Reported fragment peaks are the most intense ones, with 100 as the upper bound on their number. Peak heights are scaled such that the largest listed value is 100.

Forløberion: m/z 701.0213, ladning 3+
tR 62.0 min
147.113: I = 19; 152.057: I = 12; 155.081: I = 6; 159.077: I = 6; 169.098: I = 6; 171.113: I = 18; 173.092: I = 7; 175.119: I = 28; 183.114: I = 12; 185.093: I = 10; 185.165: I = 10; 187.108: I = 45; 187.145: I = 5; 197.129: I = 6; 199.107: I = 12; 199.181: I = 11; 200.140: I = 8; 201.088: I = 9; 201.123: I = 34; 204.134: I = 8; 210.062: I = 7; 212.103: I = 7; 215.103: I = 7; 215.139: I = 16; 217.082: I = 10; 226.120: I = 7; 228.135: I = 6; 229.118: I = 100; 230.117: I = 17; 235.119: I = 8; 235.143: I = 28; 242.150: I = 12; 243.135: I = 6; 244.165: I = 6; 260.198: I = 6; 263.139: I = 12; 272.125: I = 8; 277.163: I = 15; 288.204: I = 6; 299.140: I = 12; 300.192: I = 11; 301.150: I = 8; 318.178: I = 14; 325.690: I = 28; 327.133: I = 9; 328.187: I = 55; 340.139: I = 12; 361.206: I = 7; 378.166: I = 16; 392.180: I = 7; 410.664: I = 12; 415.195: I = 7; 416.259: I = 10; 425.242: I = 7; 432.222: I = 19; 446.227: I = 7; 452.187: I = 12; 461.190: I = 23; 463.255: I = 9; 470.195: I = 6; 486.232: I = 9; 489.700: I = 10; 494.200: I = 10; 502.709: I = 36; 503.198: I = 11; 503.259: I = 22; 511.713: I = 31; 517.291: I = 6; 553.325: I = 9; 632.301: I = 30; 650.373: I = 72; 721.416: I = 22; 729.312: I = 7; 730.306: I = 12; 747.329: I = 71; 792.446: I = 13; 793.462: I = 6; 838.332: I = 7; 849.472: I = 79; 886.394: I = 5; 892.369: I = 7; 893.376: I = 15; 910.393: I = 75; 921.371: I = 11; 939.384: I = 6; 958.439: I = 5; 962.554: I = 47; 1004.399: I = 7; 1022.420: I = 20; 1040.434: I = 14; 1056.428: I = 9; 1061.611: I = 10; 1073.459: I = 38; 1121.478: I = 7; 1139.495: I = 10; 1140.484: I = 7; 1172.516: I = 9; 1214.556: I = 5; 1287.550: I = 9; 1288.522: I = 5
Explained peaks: 849.47 [y8], 650.37 [y5], 962.55 [y9], 511.71 [b10-H2O++], 325.69 [y5++], 175.12 [y1], 461.19 [b9-H2O++], 721.42 [y6], 1022.42 [b10-H2O], 171.11 [a2], 277.16 [y4++], 1040.43 [b10], 792.45 [y7], 410.66 [b8-H2O++], 242.15 [a3], 199.11 [b2], 921.37 [b9-H2O], 1061.61 [y10], 416.26 [y3], 1139.50 [b11], 553.33 [y4], 1121.48 [b11-H2O], 361.21 [y6++], 425.24 [y8++], 838.33 [b8], 288.20 [y2], 939.38 [b9], 470.20 [b9++]
Suggested sequence: TPASHDDNTTVLGAAPHQIR - 99%
Molecular formula: C88H141N29O31
Monoisotopic mass: 2100.0348 Da
Share of listed intensity explained: 33%
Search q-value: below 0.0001
Taxon: Caenorhabditis elegans
Observed mass: 2100.042 Da

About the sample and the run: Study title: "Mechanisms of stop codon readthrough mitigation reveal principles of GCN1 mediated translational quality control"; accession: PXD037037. Species in the dataset: Caenorhabditis elegans and Homo sapiens. Enzymatic digestion was performed using trypsin. The spectra come from Q Exactive HF, and fragmentation was by HCD.